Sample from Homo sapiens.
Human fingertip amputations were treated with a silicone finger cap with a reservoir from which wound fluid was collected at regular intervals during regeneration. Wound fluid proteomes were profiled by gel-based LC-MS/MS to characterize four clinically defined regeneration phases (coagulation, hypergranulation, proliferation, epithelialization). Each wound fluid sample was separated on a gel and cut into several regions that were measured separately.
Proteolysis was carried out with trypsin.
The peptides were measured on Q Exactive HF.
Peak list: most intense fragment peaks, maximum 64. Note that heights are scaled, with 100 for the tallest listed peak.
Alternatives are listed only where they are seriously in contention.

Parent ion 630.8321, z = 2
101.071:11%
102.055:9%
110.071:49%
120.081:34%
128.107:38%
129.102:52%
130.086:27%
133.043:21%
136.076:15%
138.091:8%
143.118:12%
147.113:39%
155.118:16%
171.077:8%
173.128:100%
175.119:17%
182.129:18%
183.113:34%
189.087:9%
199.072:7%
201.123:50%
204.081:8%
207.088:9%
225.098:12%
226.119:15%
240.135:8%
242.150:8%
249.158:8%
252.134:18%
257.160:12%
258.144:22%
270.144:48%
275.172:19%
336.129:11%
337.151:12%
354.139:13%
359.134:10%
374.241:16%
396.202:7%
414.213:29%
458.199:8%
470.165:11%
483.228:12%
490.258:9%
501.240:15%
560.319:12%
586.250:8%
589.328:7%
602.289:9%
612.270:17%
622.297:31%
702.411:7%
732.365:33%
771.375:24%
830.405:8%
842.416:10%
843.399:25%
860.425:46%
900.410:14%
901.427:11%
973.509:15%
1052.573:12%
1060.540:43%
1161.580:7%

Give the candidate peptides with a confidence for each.
VTSIQD[+57.0215]WVQK
Assignment confidence: 90%

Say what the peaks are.
a2 at 173.128 | y1-H2O at 129.102 | b2 at 201.123 | b3-H2O at 270.144 | y6 at 860.425 | y8 at 1060.540 | y1 at 147.113 | b2-H2O at 183.113 | y5 at 732.365 | internal-WVQ at 414.213 | y1-NH3 at 130.086 | y6-NH3 at 843.399 | y2-NH3 at 258.144 | y2 at 275.172 | y3 at 374.241 | y7 at 973.509 | y2-H2O at 257.160 | y4 at 560.319 | imm Q at 101.071 | y6-H2O at 842.416 | internal-D[+57.0215]W at 359.134 | internal-TS at 189.087 | internal-D[+57.0215]WV at 458.199 | internal-TS-H2O at 171.077 | internal-IQ at 242.150 | y9 at 1161.580